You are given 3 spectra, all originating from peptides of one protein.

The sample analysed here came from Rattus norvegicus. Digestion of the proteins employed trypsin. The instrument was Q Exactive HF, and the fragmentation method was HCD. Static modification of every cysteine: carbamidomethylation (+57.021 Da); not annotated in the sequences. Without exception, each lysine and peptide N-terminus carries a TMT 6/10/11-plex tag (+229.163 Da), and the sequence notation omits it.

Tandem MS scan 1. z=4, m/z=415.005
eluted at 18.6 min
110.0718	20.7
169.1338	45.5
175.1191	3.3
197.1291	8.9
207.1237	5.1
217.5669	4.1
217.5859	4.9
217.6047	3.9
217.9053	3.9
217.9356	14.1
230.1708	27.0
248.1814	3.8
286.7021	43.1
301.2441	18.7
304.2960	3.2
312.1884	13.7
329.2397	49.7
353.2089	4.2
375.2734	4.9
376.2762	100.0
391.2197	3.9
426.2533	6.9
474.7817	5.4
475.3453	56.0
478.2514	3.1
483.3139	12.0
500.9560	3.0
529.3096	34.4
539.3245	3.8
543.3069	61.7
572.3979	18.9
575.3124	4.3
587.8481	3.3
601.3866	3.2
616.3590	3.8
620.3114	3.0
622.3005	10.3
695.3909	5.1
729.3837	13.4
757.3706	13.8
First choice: VPGPDRPHPVK
P(correct): 0.99
Fragment ions: 110.07 = H immonium, 169.13 = internal PV-CO, 197.13 = internal PV, 230.17 = whole tag, 286.70 = y3²⁺, 301.24 = a1, 329.24 = b1, 376.28 = y1, 391.22 = internal RPH, 426.25 = b6²⁺, 474.78 = b7²⁺, 475.35 = y2, 483.31 = b3, 539.32 = y7²⁺, 543.31 = b8²⁺, 572.40 = y3, 587.85 = y8²⁺, 616.36 = y9²⁺, 695.39 = b5

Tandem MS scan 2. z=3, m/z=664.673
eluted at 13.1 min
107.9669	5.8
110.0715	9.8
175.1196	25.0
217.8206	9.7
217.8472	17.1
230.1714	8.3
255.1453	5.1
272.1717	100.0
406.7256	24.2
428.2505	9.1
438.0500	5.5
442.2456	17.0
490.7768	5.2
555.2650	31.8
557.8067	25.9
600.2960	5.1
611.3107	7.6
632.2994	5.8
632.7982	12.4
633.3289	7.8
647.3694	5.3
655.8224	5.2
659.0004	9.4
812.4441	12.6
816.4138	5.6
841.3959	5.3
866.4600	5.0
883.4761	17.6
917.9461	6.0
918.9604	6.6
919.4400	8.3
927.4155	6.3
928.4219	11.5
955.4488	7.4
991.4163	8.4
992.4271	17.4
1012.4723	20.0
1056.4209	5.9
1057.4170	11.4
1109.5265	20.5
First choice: REPAEAPGGGGGTQHWR
P(correct): 0.99
Fragment ions: 110.07 = H immonium, 175.12 = y1, 230.17 = whole tag, 406.73 = b5²⁺, 442.25 = b6²⁺, 490.78 = b7²⁺, 555.27 = y11²⁺, 633.33 = b12²⁺, 659.00 = p-NH3³⁺, 812.44 = b5, 816.41 = b15²⁺, 841.40 = y7, 866.46 = b6-NH3, 883.48 = b6, 955.45 = y9, 1012.47 = y10, 1109.53 = y11

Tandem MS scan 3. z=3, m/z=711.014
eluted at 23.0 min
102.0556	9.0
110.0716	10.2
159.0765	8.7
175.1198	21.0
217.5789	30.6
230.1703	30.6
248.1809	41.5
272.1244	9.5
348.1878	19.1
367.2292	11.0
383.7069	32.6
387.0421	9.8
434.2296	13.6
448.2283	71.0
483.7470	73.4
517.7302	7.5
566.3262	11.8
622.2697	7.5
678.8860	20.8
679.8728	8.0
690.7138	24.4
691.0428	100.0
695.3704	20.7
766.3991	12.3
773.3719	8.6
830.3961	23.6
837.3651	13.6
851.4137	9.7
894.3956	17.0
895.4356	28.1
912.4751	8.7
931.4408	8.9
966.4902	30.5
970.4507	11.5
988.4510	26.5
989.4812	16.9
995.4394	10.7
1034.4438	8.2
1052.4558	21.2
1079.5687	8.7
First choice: HQAEAEALGTGGGTWM(ox)NR
P(correct): 0.99
Fragment ions: 102.06 = E immonium, 110.07 = H immonium, 159.08 = internal GT, 175.12 = y1, 230.17 = whole tag, 272.12 = internal AEA, 348.19 = b4²⁺, 367.23 = b1, 383.71 = b5²⁺, 448.23 = b6²⁺, 483.75 = b7²⁺, 517.73 = y10-H2O²⁺, 566.33 = b3, 622.27 = y4, 695.37 = b4, 766.40 = b5, 773.37 = y7-CH4SO, 830.40 = y8-CH4SO, 837.37 = y7, 894.40 = y8, 895.44 = b6, 931.44 = y9-CH4SO, 966.49 = b7, 970.45 = b17-NH3²⁺, 995.44 = y9, 1034.44 = y10-H2O, 1052.46 = y10, 1079.57 = b8

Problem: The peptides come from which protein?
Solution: Scaffold attachment factor B2 (Safb2, A0A8I6AJV7).

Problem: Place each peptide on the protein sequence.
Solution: REPAEAPGGGGGTQHWR (312-328), HQAEAEALGTGGGTWMNR (336-353), VPGPDRPHPVK (549-559).

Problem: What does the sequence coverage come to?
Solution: Sequence coverage is 5% (46 of 992 residues).